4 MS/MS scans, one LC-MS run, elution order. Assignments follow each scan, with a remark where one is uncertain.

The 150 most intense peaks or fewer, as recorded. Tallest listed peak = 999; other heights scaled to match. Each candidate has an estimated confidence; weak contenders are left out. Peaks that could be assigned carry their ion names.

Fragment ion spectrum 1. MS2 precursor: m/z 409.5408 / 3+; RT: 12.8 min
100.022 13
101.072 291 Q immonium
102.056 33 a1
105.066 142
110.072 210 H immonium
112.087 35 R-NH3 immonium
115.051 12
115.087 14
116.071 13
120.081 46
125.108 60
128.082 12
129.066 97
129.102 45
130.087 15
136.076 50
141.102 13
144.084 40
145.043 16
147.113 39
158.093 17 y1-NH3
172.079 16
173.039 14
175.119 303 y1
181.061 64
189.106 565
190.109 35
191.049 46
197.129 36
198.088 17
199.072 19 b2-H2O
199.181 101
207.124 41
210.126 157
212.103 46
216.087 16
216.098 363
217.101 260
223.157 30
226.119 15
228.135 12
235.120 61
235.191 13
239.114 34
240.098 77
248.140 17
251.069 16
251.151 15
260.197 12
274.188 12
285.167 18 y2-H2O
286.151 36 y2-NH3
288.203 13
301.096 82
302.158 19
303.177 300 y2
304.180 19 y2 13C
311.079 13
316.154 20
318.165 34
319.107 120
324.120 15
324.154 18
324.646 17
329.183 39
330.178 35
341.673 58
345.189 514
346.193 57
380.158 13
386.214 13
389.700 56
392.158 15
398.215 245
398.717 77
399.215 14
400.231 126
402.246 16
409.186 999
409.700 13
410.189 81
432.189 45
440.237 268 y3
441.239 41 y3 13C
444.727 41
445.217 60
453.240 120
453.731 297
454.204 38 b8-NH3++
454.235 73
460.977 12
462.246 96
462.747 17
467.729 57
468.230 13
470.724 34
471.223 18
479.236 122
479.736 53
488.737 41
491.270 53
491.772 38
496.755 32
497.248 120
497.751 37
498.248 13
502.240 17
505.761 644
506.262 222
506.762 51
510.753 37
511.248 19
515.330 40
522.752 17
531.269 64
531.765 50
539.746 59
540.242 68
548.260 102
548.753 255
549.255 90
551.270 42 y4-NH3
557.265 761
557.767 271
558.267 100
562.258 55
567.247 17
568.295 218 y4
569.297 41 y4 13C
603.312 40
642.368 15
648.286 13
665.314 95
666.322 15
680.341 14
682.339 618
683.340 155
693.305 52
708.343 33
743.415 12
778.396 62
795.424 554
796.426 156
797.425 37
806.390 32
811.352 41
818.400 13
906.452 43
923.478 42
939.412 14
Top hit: ESSQ(deam)LLQHQR
Estimated probability: 0.80
Competing matches: ESSQLLQHQR isolated at M+1 - 0.10
Source protein: Zinc finger protein 497 (ZNF497, Q6ZNH5)
Protein positions: 313-322

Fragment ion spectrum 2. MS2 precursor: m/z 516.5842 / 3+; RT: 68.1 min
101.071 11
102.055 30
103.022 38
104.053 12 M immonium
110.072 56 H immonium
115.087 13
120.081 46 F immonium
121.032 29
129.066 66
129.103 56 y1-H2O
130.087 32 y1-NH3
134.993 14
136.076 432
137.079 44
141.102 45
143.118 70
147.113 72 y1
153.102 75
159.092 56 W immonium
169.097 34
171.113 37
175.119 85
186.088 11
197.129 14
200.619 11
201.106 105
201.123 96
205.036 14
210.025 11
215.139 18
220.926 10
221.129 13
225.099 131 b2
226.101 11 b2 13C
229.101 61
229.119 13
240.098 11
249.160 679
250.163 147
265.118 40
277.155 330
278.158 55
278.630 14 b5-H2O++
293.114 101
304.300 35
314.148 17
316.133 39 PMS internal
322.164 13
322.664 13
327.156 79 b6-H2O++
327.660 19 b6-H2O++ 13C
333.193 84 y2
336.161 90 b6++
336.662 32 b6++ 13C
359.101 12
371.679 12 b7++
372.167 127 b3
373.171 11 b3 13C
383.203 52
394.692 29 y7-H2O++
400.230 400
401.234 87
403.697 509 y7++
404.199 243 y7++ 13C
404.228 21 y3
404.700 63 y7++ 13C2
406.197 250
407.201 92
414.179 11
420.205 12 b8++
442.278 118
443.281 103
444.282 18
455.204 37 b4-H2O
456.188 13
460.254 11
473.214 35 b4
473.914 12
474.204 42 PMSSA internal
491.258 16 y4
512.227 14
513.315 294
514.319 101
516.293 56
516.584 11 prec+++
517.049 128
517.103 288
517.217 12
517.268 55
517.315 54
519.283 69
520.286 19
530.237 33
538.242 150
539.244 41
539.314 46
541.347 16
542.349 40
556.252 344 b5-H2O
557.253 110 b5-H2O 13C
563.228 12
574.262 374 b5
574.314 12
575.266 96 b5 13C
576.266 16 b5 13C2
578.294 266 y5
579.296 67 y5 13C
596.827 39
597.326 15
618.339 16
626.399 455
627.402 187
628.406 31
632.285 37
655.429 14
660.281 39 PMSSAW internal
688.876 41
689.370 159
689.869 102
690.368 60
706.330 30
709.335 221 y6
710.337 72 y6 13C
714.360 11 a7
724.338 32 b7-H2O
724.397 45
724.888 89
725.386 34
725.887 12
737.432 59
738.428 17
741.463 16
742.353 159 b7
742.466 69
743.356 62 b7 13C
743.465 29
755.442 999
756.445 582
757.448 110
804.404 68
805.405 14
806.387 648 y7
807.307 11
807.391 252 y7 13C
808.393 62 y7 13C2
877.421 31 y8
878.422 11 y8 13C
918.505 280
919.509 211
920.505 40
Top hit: SHFTTPAPMSSAWK
Estimated probability: 0.99
Calculated monoisotopic mass: 1546.7238 Da
Mass error: +4.5 ppm
Explained intensity: 34%
Bonds covered: 12 of 13
Source protein: Myb-related protein B (MYBL2, P10244)
Protein positions: 651-664
Residues the ladder does not order: S1-H2

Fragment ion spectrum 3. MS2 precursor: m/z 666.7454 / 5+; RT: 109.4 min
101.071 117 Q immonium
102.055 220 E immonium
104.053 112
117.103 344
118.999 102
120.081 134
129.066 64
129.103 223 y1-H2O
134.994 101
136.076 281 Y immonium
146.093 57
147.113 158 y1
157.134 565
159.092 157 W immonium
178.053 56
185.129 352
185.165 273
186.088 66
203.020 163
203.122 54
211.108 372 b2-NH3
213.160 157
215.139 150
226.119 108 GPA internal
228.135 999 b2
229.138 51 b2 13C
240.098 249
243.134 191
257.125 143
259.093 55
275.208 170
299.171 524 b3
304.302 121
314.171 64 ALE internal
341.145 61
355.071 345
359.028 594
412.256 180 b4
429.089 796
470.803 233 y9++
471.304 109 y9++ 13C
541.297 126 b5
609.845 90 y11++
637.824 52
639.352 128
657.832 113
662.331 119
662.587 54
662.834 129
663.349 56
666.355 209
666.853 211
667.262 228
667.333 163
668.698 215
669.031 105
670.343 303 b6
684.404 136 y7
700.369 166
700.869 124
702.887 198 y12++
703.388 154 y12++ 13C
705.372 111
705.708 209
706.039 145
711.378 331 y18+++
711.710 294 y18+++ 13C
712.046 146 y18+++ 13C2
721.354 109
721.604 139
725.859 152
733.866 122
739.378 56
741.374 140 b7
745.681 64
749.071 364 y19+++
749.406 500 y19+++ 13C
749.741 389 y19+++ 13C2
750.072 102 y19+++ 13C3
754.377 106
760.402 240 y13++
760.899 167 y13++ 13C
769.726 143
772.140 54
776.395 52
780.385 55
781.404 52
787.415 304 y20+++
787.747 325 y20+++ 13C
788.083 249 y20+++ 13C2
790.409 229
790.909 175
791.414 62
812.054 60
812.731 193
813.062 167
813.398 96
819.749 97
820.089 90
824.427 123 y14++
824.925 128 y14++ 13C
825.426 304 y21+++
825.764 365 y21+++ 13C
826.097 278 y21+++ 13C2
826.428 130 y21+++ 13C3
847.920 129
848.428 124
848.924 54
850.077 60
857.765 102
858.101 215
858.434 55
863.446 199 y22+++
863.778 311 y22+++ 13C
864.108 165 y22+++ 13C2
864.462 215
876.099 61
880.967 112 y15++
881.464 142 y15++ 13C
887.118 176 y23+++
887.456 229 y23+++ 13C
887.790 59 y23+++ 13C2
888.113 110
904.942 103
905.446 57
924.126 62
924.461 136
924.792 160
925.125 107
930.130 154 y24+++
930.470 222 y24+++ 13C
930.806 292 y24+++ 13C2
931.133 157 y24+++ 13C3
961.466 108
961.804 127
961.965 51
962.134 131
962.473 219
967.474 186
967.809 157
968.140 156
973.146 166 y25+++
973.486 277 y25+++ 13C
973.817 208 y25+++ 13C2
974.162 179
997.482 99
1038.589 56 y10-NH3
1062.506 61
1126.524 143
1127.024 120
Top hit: VQALEEANNDLENKIQDWYDKKGPAAIQK isolated at M+1
Estimated probability: 0.80

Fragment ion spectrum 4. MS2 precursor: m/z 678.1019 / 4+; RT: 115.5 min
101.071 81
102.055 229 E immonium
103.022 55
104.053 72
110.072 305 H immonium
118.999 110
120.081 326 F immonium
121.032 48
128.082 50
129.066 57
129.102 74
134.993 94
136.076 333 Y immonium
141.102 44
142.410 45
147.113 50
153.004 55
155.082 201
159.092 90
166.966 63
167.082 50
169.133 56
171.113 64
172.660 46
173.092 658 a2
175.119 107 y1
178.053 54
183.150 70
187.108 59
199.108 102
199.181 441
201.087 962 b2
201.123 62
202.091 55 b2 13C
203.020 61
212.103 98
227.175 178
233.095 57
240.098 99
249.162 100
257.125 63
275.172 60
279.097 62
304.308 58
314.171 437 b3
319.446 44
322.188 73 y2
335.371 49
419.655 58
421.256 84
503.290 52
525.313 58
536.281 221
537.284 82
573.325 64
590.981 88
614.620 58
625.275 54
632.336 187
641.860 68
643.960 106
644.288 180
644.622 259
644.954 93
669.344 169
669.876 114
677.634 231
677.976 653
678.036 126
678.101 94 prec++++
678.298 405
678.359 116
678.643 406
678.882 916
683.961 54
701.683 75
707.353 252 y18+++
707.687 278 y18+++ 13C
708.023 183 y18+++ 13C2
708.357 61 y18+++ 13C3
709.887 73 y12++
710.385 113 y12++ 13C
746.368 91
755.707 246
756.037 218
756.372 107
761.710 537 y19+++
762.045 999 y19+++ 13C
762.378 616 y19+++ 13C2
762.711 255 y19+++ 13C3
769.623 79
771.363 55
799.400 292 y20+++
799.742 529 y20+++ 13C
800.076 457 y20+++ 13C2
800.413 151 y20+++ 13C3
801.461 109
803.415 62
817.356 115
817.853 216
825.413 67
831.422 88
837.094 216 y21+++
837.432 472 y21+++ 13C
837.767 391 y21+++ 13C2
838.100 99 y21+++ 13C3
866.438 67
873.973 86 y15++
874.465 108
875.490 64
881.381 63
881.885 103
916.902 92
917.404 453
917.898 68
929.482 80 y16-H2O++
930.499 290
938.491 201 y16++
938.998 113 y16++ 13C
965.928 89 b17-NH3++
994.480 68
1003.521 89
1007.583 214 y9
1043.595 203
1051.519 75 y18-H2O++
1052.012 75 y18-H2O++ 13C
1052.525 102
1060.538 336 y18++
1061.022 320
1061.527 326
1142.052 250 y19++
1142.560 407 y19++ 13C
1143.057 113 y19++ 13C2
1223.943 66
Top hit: AELLYDEENTIHHHGTSILTLFR
Estimated probability: 0.90
Calculated monoisotopic mass: 2708.3558 Da
Mass error: +8.4 ppm
Explained intensity: 49%
Bonds covered: 10 of 22
Source protein: PCNA-interacting partner (PARPBP, Q9NWS1)
Protein positions: 373-395
Residues the ladder does not order: A1-E2, D6-E7, N9-I11, G15-L21

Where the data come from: In terms of species, the sample is from Homo sapiens. Sample details: strain: U2OS; material: cells; method: Q Exactive HF. Proteins were subjected to digestion with trypsin. Fragmentation by HCD.